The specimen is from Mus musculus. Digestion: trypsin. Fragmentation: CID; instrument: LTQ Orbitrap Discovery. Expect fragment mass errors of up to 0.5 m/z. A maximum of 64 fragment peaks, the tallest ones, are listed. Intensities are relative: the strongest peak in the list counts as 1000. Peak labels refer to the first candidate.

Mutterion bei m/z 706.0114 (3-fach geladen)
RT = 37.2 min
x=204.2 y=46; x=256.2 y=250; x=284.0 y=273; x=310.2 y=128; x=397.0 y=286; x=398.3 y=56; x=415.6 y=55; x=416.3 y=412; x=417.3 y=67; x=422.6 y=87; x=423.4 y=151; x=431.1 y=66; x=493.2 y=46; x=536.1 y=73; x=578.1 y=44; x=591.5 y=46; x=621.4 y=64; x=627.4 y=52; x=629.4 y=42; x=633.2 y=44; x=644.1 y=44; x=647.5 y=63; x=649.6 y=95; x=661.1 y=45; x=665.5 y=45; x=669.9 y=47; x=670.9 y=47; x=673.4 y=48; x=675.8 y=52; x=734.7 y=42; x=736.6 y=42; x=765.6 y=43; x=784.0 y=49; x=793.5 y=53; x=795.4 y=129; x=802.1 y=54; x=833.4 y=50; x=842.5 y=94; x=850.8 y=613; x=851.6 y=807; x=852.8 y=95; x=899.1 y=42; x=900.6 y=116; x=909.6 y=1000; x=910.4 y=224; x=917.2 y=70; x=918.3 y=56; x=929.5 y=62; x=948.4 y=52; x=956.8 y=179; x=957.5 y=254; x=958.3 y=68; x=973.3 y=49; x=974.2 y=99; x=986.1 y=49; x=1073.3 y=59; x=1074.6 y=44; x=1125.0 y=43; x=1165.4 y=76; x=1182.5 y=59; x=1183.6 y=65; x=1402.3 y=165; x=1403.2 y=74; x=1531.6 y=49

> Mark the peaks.
y2 +GK 204.2, y4 +PD 416.3, y14(2+) 795.4, y16(2+) +DL 909.6, y17(2+) +K 973.3, b7 802.1, b8 +D 917.2, b10 +TF 1165.4, b11(2+) +K 647.5, b13(2+) +EY 793.5, b14(2+) +D 850.8, b16(2+) +PD 956.8, b3-NH3 397.0, y17(3+) or y11-NH3(2+) 649.6, y4+i 417.3

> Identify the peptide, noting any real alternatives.
(cam)-LKDLTSSDTFKEYDPDGK (very likely, 85%); alternatively anything else (long shot, 15%)

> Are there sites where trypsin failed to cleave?
Total missed: 2 (after K2 and K11).

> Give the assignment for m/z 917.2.
The peak at m/z 917.2 belongs to b8, i.e. the first 8 residues (LKDLTSSD), charge 1+.

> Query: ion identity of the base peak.
That's y16(2+) at m/z 909.6, in other words the last 16 residues (DLTSSDTFKEYDPDGK), charge 2+.